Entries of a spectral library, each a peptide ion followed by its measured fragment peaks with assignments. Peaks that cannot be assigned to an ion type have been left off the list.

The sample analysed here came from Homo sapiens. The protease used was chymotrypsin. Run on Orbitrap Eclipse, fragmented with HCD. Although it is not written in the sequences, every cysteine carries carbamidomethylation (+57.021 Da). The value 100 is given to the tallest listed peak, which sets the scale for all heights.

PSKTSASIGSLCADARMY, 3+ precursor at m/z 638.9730
136.076 28 imm(Y)
199.107 26 b4-NH3^2
262.119 14 y4-NH3^2
313.188 13 b3
540.262 69 y4
572.313 27 b6
641.325 13 b7-H2O
655.287 43 y5
659.334 17 b7
726.326 50 y6
829.450 12 b9
886.356 100 y7
898.464 19 b10-H2O
899.436 29 b10-NH3
916.476 18 b10
999.435 23 y8
1086.467 12 y9
1143.498 28 y10
How sure: firm, 99%

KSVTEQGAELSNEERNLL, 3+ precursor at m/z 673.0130
132.102 30 y1
515.328 16 y4
644.373 38 y5
730.367 41 b7
773.411 30 y6
801.409 48 b8
843.404 30 y15-NH3^2
878.415 18 b16-NH3^2
886.928 48 b16^2
887.444 90 y7
912.449 20 b9-H2O
930.455 100 b9
943.467 59 b17^2
957.469 29 y8-NH3
974.492 77 y8
1043.525 18 b10
1087.574 16 y9
How sure: firm, 99%

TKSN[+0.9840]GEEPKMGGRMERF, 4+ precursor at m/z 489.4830
120.081 8 imm(F)
230.150 6 b2
260.088 8 SN[+0.9840]G internal
403.541 16 y10^3
426.713 9 y7^2
492.232 33 y8^2
508.577 20 y13^3
546.918 19 y14^3
556.280 26 y9^2
575.929 28 y15^3
595.795 9 y10-H2O^2
596.293 14 y10-NH3^2
604.806 100 y10^2
618.627 7 y16^3
660.320 12 y11-H2O^2
669.327 33 y11^2
733.847 11 y12^2
762.359 46 y13^2
819.871 15 y14^2
835.392 7 y7-NH3
966.427 7 y8-NH3
How sure: good, 95%

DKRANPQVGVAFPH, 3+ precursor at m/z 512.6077
120.080 15 imm(F)
156.076 30 y1
226.118 19 b2-H2O
228.134 7 QV internal
235.119 38 y2-H2O
253.129 100 y2
333.171 4 b6-NH3^2
341.686 13 b6^2
383.203 5 b3-NH3
397.202 22 b7-NH3^2
400.198 7 y3
405.715 22 b7^2
446.738 5 b8-NH3^2
455.246 6 b8^2
467.744 7 y9-NH3^2
470.283 7 KRAN internal
471.239 10 y4
483.761 5 b9^2
557.314 4 a5
559.809 9 b11-H2O^2
568.287 20 b5-NH3
568.814 5 b11^2
570.308 4 y5
585.311 41 b5
627.326 29 y6
726.396 16 y7
782.429 4 a7
810.423 21 b7
966.513 5 b9
How sure: firm, 99%

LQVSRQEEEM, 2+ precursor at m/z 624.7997
150.058 24 y1
214.155 6 a2
225.123 20 b2-NH3
241.081 5 EE-H2O internal
242.150 61 b2
259.094 3 EE internal
261.090 28 y2-H2O
279.101 3 y2
341.220 5 b3
343.209 3 VSR internal
485.750 3 b8^2
559.252 6 y9-H2O^2
584.352 4 b5
712.407 3 b6
821.350 6 y6
890.374 4 y7-H2O
908.379 42 y7
942.498 12 a8
970.488 30 b8
989.438 10 y8-H2O
1007.445 100 y8
1071.542 7 a9
1099.536 15 b9
1100.534 15 b9 13C
1118.482 13 y9-NH3
1135.504 10 y9
How sure: firm, 99%